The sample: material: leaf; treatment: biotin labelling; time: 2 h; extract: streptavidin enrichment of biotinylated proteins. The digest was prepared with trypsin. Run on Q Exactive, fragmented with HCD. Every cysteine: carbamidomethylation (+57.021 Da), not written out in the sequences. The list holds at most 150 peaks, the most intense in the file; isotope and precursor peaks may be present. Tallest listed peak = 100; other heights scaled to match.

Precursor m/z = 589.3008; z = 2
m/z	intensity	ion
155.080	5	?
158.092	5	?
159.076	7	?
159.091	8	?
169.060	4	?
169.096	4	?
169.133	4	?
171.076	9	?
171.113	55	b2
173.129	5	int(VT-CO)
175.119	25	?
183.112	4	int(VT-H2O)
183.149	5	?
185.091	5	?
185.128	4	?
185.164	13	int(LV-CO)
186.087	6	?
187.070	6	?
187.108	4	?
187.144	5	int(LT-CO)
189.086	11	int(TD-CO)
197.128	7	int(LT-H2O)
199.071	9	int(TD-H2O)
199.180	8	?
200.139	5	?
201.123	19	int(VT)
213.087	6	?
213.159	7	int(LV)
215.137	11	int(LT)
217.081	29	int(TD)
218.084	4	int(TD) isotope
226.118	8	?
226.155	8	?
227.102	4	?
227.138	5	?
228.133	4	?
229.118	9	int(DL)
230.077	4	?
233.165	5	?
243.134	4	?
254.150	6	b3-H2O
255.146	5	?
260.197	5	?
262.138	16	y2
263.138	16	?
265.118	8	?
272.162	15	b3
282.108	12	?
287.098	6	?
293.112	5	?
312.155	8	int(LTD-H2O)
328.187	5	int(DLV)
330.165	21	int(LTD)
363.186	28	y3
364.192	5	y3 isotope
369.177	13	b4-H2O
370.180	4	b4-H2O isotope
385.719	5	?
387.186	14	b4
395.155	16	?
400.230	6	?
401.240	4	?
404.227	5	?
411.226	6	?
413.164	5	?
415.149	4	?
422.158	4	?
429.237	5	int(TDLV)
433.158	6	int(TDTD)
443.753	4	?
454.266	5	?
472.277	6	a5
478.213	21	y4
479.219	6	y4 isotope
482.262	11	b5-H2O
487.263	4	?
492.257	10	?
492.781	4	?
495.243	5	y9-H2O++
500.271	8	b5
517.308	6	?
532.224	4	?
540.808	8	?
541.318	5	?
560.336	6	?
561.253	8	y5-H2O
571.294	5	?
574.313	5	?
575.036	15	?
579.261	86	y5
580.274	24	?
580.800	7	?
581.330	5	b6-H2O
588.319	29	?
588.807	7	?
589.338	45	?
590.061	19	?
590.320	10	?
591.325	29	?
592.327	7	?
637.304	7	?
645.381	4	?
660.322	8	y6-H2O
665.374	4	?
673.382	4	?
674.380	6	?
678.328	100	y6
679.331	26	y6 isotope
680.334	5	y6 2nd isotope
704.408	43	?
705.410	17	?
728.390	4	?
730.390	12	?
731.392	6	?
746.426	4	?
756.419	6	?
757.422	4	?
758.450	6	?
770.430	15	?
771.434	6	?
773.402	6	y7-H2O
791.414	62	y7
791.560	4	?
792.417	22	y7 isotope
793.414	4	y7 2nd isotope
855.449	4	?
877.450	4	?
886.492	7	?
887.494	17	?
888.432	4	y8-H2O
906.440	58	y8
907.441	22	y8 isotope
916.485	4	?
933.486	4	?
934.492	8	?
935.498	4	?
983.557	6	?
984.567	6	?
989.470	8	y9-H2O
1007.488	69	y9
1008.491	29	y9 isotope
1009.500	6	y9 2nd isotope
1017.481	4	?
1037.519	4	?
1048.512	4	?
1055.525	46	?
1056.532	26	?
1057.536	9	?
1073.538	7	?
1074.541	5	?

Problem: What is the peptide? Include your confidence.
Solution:
- GLTDLVTDTDK [0.99]

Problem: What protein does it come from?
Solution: Inositol-1-monophosphatase (LOC104223399, A0A1U7WER2, Nicotiana sylvestris), residues 104 to 114; it is shared, with other genes numbering 2.